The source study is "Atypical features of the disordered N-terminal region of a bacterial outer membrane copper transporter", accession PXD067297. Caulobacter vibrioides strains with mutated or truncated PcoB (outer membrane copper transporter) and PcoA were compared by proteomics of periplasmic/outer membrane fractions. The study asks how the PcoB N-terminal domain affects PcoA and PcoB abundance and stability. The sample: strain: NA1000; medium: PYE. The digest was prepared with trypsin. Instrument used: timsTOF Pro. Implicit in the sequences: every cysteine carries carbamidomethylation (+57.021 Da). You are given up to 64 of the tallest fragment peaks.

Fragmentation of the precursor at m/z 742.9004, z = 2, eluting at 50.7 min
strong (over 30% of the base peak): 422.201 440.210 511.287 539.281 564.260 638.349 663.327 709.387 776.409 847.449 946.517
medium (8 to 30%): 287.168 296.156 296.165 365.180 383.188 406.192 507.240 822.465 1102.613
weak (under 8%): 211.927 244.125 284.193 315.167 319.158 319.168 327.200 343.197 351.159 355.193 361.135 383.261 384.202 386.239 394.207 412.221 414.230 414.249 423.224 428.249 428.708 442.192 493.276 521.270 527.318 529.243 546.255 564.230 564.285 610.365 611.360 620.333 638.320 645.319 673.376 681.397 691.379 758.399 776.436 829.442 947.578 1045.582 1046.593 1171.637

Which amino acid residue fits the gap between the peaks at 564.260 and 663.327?
The difference is 99.067, which corresponds to valine (V), residue mass 99.068.

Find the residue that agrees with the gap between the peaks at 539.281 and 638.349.
Measured gap 99.068 versus residue mass 99.068: a match to valine (V).

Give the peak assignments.
319.158 y3, 406.192 y4, 507.240 y5, 564.260 y6, 663.327 y7, 776.409 y8, 847.449 y9, 946.517 y10, 1045.582 y11, 1102.613 y12, 296.156 b3, 383.188 b4, 440.210 b5, 539.281 b6, 638.349 b7, 709.387 b8, 822.465 b9, 546.255 y6-H2O, 645.319 y7-H2O, 758.399 y8-H2O, 829.442 y9-H2O, 1171.637 y13-H2O, 365.180 b4-H2O, 422.201 b5-H2O, 521.270 b6-H2O, 620.333 b7-H2O, 691.379 b8-H2O, 355.193 a4, 511.287 a6, 315.167 int(ASGV), 327.200 int(GVVA), 343.197 int(SGVV), 361.135 int(GTSD), 383.261 int(VVAL), 1046.593 y11 M+1

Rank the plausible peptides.
(-17.03)-QLASGVVALVGTSDGK (confident)